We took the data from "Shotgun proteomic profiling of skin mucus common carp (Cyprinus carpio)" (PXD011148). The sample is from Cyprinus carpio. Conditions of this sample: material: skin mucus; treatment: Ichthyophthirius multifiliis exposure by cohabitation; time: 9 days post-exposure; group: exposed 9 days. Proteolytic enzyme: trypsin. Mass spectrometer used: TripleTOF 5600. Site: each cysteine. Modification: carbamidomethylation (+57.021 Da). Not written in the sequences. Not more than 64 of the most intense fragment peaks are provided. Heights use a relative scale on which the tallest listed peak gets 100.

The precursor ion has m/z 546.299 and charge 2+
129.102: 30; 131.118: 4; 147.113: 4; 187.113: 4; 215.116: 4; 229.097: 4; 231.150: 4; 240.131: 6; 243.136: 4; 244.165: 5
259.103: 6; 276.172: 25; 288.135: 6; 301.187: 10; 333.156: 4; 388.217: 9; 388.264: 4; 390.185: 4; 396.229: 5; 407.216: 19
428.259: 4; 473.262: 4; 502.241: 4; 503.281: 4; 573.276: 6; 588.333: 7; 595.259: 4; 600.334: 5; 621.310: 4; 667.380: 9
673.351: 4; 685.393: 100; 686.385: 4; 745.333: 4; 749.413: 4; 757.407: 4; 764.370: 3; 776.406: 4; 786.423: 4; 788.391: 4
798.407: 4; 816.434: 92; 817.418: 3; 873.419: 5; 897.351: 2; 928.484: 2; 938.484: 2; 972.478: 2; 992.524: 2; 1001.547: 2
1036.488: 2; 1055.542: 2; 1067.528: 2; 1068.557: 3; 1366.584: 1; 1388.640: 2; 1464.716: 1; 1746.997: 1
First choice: FKMPSISGPK (50%) or FKMPSLSGPK (50%)
Mass alone cannot separate the I and L versions.
Explained peaks under the best match: y1-H2O 129.102, y1 147.113, y2 244.165, b2 276.172, y3 301.187, y4 388.217, b3-NH3 390.185, b3 407.216, b5-H2O 573.276, y6 588.333, y7-H2O 667.380, y7 685.393, y8-H2O 798.407, y8 816.434